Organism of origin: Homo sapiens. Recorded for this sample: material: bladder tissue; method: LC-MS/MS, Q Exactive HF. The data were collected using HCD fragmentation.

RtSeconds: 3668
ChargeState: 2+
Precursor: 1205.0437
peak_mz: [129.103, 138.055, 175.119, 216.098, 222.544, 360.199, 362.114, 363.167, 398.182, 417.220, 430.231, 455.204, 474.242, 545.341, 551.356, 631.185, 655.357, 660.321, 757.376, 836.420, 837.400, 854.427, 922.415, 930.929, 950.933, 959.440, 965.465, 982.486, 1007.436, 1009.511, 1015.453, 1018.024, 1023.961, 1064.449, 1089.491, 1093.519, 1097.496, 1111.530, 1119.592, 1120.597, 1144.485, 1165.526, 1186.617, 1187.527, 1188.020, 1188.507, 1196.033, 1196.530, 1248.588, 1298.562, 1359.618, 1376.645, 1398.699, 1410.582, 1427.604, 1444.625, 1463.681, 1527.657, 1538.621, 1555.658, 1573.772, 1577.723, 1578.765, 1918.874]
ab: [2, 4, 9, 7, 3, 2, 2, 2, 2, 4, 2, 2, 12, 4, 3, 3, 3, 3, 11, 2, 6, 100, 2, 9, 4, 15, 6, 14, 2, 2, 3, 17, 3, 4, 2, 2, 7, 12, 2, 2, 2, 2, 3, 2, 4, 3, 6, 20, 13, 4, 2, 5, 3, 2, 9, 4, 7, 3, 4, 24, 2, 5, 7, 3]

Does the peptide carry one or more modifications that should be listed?
Nope.

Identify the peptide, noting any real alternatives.
SQFEGPWNSQHEQPPWGGGQR
How sure: 0.99

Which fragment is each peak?
y1+ +R = 175.119 | y3+ +GQ = 360.199 | y4+ +G = 417.220 | y5+ +G = 474.242 | y6+ +W = 660.321 | y7+ +P = 757.376 | y8+ +P = 854.427 | y9+ +Q = 982.486 | y10+ +E = 1111.530 | y11+ +H = 1248.588 | y12+ +Q = 1376.645 | y13+ +S = 1463.681 | y14+ +N = 1577.723 | y16++ +PW = 930.929 | y17++ +G = 959.440 | y18++ +E = 1023.961 | y19++ +F = 1097.496 | b2+ +SQ = 216.098 | b3+ +F = 363.167 | b11+ = 1298.562 | b12+ +E = 1427.604 | b13+ +Q = 1555.658 | y8-NH3+ = 837.400 | y9-NH3+ = 965.465 | y10-H2O+ = 1093.519 | y12-NH3+ = 1359.618 | y16-NH3++ = 922.415 | y17-NH3++ = 950.933 | y18-NH3++ = 1015.453 | b12-NH3+ = 1410.582 | b13-NH3+ = 1538.621 | a13+ = 1527.657 | precursor-H2O++ = 1196.033 | precursor-NH3++ = 1196.530 | PWN internal = 398.182 | GPWN internal = 455.204

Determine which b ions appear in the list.
b2, b3, b11, b12 and b13.

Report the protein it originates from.
Calcium homeostasis endoplasmic reticulum protein (CHERP, Q8IWX8), residues 490 to 510.

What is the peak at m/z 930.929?
That's y16++ at m/z 930.929, in other words the last 16 residues (PWNSQHEQPPWGGGQR), charge 2+.